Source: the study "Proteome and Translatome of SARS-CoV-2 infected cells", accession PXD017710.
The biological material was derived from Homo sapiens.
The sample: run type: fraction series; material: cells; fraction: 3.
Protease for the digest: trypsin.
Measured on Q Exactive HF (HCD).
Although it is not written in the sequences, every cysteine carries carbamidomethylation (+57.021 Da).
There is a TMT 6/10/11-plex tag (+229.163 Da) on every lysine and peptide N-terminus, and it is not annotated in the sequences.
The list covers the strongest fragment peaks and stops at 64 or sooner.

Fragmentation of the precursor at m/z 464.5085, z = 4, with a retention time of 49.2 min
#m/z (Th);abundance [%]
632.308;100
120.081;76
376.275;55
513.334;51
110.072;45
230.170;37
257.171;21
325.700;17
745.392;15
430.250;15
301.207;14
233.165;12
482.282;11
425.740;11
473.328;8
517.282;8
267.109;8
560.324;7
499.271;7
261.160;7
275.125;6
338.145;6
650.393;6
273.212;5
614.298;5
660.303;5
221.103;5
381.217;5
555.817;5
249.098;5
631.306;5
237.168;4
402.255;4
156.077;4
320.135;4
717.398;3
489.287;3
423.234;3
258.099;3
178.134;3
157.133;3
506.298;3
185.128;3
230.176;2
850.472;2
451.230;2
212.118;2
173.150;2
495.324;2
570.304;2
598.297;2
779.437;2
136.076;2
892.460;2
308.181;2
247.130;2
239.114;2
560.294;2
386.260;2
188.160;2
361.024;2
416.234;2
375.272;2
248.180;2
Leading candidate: AESDLFLAEHHK
Confidence: almost certain, 99%
Next best: nothing close
Chemical formula: C78[13C]8H133N19[15N]2O24
Calculated monoisotopic mass: 1854.0041 Da
Precursor error: +0.4 ppm
Explained intensity: 88%
Backbone bonds with an ion: 11 of 11
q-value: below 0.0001
Protein match: Lipopolysaccharide-responsive and beige-like anchor protein (LRBA, P50851)
Protein positions: 394-405
Protein's organism: Homo sapiens
Peak annotations:
110.072,imm(H)
120.081,imm(F)
157.133,LA-CO internal
185.128,LA internal
230.170,tag ion
233.165,LF-CO internal
239.114,EH-CO internal
247.130,HH-CO internal
249.098,EH-H2O internal
257.171,y2 2+
261.160,LF internal
267.109,EH internal
273.212,a1
275.125,HH internal
301.207,b1
320.135,AEH-H2O internal
325.700,y3 2+
338.145,AEH internal
376.275,y1
381.217,y4-H2O 2+
402.255,a2
425.740,y5 2+
430.250,b2
451.230,LAEH internal
482.282,y6 2+
489.287,a3
495.324,y2-H2O
499.271,b3-H2O
513.334,y2
517.282,b3
555.817,y7 2+
614.298,b4-H2O
632.308,b4
650.393,y3
717.398,a5
745.392,b5
779.437,y4
850.472,y5
892.460,b6